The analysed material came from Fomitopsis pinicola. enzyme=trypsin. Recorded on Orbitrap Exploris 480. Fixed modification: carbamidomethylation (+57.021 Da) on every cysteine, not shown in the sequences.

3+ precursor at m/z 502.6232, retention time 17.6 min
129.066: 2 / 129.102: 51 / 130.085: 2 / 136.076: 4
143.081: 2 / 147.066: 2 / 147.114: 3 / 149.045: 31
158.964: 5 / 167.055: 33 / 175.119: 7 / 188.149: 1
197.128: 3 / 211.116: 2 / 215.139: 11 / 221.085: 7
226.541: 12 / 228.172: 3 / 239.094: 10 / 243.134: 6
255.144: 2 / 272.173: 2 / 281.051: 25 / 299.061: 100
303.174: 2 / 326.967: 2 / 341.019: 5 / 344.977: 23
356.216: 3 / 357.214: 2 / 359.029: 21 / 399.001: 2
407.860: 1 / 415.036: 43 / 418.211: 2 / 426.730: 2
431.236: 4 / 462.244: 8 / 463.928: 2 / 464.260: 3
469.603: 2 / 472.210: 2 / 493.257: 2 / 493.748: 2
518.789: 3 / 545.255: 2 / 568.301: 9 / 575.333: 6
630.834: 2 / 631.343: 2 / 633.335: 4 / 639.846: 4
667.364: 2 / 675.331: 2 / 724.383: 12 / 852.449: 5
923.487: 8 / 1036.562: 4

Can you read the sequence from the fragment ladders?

Precursor at m/z 502.6232 and 3+, hence neutral mass 1504.848 Da.

y series from the C-terminal end, starting value H2O + H+ (19.018):
y1 175.119: +156.101 = R
y2 303.174: +128.055 = Q
y3 431.236: +128.062 = Q
y4 568.301: +137.065 = H
y5 667.364: +99.063 = V
y6 724.383: +57.019 = G
y7 852.449: +128.066 = Q
y8 923.487: +71.038 = A
y9 1036.562: +113.075 = L/I
Subtract the last y ion from the whole peptide (MH+): 469.29 = an unassigned stretch

Take a proton (1.007) as the start and read the b series from the N-terminus:
b2 228.172: +227.165 = maybe K + V; order not shown
b3 357.214: +129.042 = E

Across the two ladders, b 357.214 to the complement of y 1036.562: 113.09 = L/I

Result: [gap 227.165]ELLAQGVHQQR, incomplete where a mass is shown. Read L as L or I.

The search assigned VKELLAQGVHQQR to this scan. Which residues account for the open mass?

- VK: calculated 227.163, observed 227.165
Calculated mass 1504.847 Da; observed 1504.848 Da.

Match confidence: 99%
Interpreted peaks: [(175.119, "y1"), (303.174, "y2"), (431.236, "y3"), (568.301, "y4"), (667.364, "y5"), (724.383, "y6"), (852.449, "y7"), (426.730, "y7++"), (923.487, "y8"), (462.244, "y8++"), (1036.562, "y9"), (518.789, "y9++"), (575.333, "y10++"), (639.846, "y11++"), (469.603, "y12+++"), (228.172, "b2"), (357.214, "b3"), (418.211, "y7-NH3++"), (630.834, "y11-H2O++"), (631.343, "y11-NH3++")]